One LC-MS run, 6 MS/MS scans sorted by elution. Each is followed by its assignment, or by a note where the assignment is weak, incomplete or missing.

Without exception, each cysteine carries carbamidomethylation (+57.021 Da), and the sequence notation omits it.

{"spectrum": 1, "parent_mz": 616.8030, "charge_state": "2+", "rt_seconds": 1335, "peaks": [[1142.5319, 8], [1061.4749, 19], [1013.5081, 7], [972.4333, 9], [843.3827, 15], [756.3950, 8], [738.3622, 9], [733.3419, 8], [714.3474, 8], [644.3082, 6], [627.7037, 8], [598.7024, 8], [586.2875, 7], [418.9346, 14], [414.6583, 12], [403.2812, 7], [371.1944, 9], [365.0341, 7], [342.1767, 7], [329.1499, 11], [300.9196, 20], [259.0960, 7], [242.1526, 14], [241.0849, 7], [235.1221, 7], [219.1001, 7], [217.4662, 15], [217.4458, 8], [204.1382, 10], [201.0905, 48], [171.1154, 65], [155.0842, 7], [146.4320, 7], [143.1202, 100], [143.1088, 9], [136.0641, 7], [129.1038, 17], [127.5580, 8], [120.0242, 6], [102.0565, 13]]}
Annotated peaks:
* 219.1001 = y2
* 733.3419 = y6
* 1061.4749 = y9
* 171.1154 = b2
* 242.1526 = b3
* 371.1944 = b4
* 756.3950 = b7
* 1013.5081 = b9
* 1142.5319 = b10
* 201.0905 = y2-H2O
* 843.3827 = y7-H2O
* 972.4333 = y8-H2O
* 143.1202 = a2
* 241.0849 = internal EE-H2O
* 259.0960 = internal EE
* 329.1499 = internal AEQ
* 102.0565 = imm. E
Interpretation: AVAEQKEQEEA isolated at M+1 (prob. 99%)

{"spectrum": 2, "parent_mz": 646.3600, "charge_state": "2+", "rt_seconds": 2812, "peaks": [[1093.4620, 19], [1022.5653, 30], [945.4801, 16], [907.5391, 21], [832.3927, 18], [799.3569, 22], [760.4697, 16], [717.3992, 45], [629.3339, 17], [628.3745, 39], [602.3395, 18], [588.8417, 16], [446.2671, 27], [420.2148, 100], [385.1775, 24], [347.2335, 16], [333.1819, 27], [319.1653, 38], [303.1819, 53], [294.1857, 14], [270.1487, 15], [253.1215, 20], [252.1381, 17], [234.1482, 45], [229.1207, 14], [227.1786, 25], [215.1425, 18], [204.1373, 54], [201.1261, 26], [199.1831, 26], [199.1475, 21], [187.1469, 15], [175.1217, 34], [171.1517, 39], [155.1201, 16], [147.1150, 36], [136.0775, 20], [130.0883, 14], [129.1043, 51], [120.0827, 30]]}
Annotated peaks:
* 147.1150 = y1
* 234.1482 = y2
* 347.2335 = y3
* 760.4697 = y7
* 907.5391 = y8
* 1022.5653 = y9
* 270.1487 = b2
* 385.1775 = b3
* 832.3927 = b7
* 945.4801 = b8
* 129.1043 = y1-H2O
* 130.0883 = y1-NH3
* 252.1381 = b2-H2O
* 253.1215 = b2-NH3
* 120.0827 = imm. F
Interpretation: (+26)-DKDFSVNIISK (prob. 85%)

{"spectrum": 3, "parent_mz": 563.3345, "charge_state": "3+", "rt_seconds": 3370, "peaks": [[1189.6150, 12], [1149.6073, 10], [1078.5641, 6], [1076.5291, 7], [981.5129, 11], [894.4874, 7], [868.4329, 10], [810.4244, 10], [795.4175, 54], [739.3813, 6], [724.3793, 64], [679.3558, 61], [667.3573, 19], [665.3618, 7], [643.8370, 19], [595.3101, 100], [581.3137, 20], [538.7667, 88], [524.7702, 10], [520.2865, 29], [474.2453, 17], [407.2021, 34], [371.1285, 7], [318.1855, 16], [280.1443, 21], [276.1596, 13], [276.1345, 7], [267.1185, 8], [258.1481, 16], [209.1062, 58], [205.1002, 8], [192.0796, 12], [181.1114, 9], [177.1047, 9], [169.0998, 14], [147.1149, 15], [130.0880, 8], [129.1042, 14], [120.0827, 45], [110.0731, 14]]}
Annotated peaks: no assignments
Interpretation: not identified

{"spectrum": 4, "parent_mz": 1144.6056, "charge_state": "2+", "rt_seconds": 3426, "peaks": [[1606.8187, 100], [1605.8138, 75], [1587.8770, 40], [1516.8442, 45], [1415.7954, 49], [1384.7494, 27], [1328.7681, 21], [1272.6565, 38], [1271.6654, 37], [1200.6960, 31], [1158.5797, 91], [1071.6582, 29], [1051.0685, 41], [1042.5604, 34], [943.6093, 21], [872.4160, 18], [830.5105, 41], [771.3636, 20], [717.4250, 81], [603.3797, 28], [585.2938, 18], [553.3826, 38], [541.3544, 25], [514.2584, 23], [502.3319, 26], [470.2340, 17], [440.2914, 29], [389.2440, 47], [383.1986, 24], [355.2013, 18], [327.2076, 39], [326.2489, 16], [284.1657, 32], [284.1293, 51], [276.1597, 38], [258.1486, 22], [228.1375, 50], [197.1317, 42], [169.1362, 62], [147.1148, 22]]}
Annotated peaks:
* 147.1148 = y1
* 276.1597 = y2
* 389.2440 = y3
* 502.3319 = y4
* 603.3797 = y5
* 717.4250 = y6
* 830.5105 = y7
* 1071.6582 = y9
* 1200.6960 = y10
* 1328.7681 = y11
* 1415.7954 = y12
* 1516.8442 = y13
* 1587.8770 = y14
* 1051.0685 = y19++
* 284.1293 = b3
* 383.1986 = b4
* 470.2340 = b5
* 771.3636 = b8
* 872.4160 = b9
* 258.1486 = y2-H2O
* 1042.5604 = y19-NH3++
* 355.2013 = a4
* 169.1362 = internal PV-CO
* 197.1317 = internal PV
* 228.1375 = internal IN
* 284.1657 = internal PVS
* 514.2584 = internal PVSTE
* 585.2938 = internal PVSTEA
Interpretation: GEPVSTEATSQEQLINTLIEK isolated at M+1 (prob. 99%)

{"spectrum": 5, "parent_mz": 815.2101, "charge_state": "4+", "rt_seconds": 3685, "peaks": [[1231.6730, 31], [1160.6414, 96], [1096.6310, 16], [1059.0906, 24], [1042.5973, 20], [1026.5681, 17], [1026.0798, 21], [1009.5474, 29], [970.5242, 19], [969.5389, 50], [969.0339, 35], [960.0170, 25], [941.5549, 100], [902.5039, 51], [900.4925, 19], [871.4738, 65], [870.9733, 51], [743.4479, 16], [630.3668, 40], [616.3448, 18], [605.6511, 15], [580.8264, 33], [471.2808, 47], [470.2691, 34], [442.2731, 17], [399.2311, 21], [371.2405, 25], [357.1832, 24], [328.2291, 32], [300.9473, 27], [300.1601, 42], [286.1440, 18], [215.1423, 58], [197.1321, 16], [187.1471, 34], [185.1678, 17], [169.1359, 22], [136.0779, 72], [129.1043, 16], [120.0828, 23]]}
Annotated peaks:
* 630.3668 = y6
* 743.4479 = y7
* 941.5549 = y9
* 471.2808 = y9++
* 1042.5973 = y10
* 870.9733 = b15++
* 969.0339 = b17++
* 185.1678 = a2
* 286.1440 = internal IGD
* 300.1601 = internal TPT
* 357.1832 = internal IGDA
* 399.2311 = internal DAVI
* 120.0828 = imm. F
* 136.0779 = imm. Y
* 871.4738 = b15++ isotope
* 969.5389 = b17++ isotope
Interpretation: VLFYHLIGAHVTEM(ox)LPVIYTPTIGDAVIR isolated at M+3 (prob. 50%)

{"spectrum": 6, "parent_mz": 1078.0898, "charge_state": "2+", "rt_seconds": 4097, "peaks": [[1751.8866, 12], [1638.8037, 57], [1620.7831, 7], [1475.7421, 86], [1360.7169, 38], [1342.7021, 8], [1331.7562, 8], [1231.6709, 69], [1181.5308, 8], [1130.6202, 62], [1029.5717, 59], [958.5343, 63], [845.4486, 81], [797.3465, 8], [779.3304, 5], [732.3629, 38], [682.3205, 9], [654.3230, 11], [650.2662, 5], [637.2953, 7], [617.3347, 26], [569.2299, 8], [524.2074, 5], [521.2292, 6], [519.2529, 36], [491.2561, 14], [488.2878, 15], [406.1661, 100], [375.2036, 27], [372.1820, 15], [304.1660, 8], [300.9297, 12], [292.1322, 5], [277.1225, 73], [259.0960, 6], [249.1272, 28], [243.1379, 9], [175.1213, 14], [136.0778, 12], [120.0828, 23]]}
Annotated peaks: no assignments
Interpretation: not identified

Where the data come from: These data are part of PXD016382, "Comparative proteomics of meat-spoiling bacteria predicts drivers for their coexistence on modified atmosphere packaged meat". Sample conditions: material: bacterial cells; medium: meat simulation medium; time: exponential growth phase. Protein digestion was performed with trypsin. MS2 spectra: HCD, acquired on Q Exactive HF-X.